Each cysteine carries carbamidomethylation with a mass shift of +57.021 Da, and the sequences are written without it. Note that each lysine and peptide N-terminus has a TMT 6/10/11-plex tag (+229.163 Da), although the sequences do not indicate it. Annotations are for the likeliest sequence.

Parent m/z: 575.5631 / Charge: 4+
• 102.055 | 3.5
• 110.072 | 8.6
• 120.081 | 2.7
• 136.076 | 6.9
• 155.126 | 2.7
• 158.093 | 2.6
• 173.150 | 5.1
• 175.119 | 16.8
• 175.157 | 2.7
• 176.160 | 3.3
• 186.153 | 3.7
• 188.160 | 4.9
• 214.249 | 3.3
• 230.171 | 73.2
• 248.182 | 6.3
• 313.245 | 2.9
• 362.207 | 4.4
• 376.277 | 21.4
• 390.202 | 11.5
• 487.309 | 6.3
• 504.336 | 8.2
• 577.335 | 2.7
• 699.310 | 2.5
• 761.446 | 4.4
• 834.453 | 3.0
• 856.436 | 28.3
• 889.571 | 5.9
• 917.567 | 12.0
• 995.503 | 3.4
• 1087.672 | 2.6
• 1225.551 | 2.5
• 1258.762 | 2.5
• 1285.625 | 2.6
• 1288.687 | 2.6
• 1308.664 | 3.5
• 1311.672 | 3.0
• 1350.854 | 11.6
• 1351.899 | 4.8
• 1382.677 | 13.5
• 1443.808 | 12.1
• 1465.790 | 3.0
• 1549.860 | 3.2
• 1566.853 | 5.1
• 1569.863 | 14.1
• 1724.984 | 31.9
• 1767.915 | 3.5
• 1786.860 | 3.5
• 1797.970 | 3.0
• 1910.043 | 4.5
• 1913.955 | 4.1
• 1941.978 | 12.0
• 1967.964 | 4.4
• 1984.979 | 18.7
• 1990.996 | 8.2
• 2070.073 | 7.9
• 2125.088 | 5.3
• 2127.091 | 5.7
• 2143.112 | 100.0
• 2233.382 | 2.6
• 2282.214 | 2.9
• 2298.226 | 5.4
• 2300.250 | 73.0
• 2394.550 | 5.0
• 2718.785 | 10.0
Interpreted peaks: y1 +K (376.277), y2 +Q (504.336), y5 +NSE (834.453), y10 (1285.625), y11 +P (1382.677), y14 +IGK (1910.043), b1 +C (390.202), b4 +IGK (917.567), b10 (1465.790), y2-NH3 (487.309), a1 (362.207), a4 (889.571), imm E (102.055), intact tag (230.171)
Peptide matches:
- CIGKPGGSLDNSEQK, carrying a sodium ion in place of a proton (+21.982 Da) at an undetermined site, probability 40%
- anything else, probability 60%
Measured neutral mass: 2298.223 Da

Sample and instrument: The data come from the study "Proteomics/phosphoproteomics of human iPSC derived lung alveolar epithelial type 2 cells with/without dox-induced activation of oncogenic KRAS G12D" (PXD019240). The biological material was derived from Homo sapiens. Digestion enzyme: trypsin. The instrument in this experiment was Q Exactive HF-X. Processing: isotope clusters collapsed and converted to charge 1; other peaks left as measured.